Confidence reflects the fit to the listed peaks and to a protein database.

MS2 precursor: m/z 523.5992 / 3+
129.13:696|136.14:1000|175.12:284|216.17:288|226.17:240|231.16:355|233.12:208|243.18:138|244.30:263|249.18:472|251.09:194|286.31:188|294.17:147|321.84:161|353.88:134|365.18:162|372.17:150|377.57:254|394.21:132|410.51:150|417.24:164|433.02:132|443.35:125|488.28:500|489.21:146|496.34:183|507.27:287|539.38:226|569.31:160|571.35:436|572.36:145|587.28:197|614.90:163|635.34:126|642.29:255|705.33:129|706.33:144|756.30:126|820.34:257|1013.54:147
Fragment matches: 175.12 [y1]; 417.24 [y3]; 488.28 [y4]; 635.34 [y5]; 706.33 [y6]; 353.88 [y6++]; 539.38 [y9++]; 587.28 [b5-H2O]; 249.18 [a2]; 489.21 [y4 M+1]
Rank 1: EFSKLEEAM(+15.99)ANKR (confident)
Modified residues: oxidation on M9 | Formula: C66H109N19O23S | Share of listed intensity explained: 25% | Bonds covered: 6 of 12 | Source protein: Glutathione S-transferase omega-1 (Gsto1, Q9Z339) | Location: 149-161 | Organism: Rattus norvegicus

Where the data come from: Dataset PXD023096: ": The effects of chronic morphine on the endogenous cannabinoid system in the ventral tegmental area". The sample was sourced from Rattus norvegicus. Conditions of this sample: strain: Sprague Dawley; material: ventral tegmental area tissue; extract: RIPA lysate, SDS-PAGE in-gel trypsin digest. The measurements were made on Orbitrap Fusion Lumos. Expect fragment mass errors of up to 0.5 m/z.